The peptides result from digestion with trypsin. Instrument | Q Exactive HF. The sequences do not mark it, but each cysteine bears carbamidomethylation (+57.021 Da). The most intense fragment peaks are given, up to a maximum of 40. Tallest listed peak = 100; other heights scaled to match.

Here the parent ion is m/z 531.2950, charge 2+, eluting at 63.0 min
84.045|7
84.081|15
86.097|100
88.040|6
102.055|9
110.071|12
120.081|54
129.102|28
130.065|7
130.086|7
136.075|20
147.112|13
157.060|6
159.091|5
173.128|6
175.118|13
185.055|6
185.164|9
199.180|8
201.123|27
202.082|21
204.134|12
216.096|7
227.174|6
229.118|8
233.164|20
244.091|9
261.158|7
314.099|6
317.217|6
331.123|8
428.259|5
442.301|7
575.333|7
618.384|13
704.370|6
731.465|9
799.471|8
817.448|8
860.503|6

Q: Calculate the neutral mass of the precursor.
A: 1060.575 Da, the result of (m/z minus 1.00728) times 2.

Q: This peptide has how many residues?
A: Number of residues: 10.

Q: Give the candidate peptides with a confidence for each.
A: SNELTSLLGK, probability 0.99

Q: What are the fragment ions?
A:
- 86.097: imm. L/I
- 129.102: y1-H2O
- 202.082: b2
- 84.081: imm. K-NH3
- 147.112: y1
- 618.384: y6
- 204.134: y2
- 102.055: imm. E
- 731.465: y7
- 331.123: b3
- 84.045: imm. E-H2O
- 130.086: y1-NH3
- 185.055: b2-NH3
- 860.503: y8
- 317.217: y3
- 314.099: b3-NH3